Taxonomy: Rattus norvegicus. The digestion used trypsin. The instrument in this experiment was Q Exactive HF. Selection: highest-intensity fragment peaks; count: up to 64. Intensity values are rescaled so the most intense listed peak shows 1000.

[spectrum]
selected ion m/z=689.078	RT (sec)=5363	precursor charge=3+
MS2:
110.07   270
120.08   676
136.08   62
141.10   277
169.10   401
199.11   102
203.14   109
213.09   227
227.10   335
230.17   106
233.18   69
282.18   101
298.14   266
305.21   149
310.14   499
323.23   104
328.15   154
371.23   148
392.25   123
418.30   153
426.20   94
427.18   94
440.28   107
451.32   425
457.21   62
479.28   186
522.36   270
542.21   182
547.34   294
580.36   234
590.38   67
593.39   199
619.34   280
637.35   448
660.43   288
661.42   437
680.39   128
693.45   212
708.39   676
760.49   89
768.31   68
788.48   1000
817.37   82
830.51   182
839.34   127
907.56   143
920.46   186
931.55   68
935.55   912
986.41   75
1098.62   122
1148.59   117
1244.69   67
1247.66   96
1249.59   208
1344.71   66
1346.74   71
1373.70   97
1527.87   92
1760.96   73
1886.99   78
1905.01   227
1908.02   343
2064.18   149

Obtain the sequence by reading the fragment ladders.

A neutral mass of 2064.212 Da follows from the precursor at m/z 689.078 with charge 3+.

Stepping through the y ions from the C-terminus, beginning from water plus a proton (19.018):
y1 451.32: +432.30 = K(+304.21)
y2 522.36: +71.04 = A
y3 593.39: +71.03 = A
From the end of the y ladder to the whole peptide (MH+): 1471.83 = a stretch of undetermined residues

b ladder, read from the N-terminal end, beginning with a proton (1.007):
b1 418.30: +417.29 = L/I with the terminal +304.21
b2 547.34: +129.04 = E
b3 660.43: +113.09 = L/I
b4 788.48: +128.05 = Q
b5 935.55: +147.07 = F

Between the cleavages of b 935.55 and y 593.39, by the precursor mass: 537.29 = a stretch of undetermined residues

What the steps support is (+304.21)-LELQF<gap 537.29>AAK(+304.21); they leave the rest open. L stands for leucine or isoleucine, which have the same mass.

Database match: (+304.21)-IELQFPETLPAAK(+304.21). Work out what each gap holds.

The gap of 537.29 is PETLP, calculated 537.280.
Its calculated mass is 2064.212 Da, and the precursor gives 2064.212.

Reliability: 99%
Peak labels: {"788.48": "b4", "935.55": "b5", "120.08": "F immonium", "310.14": "internal PET-H2O", "451.32": "y1", "547.34": "b2", "660.43": "b3", "522.36": "y2", "593.39": "y3", "328.15": "internal PET", "418.30": "b1", "305.21": "whole tag", "907.56": "a5", "282.18": "internal LPA", "760.49": "a4", "1244.69": "b8-H2O"}
Likely also present: (+304.21)-SSASAPDVDDPEAFPALA, charge 3, m/z 688.67; its peaks: y2 203.14, y4 371.23, b2 479.28, b4 637.35, b5 708.39, b7 920.46, b10 1249.59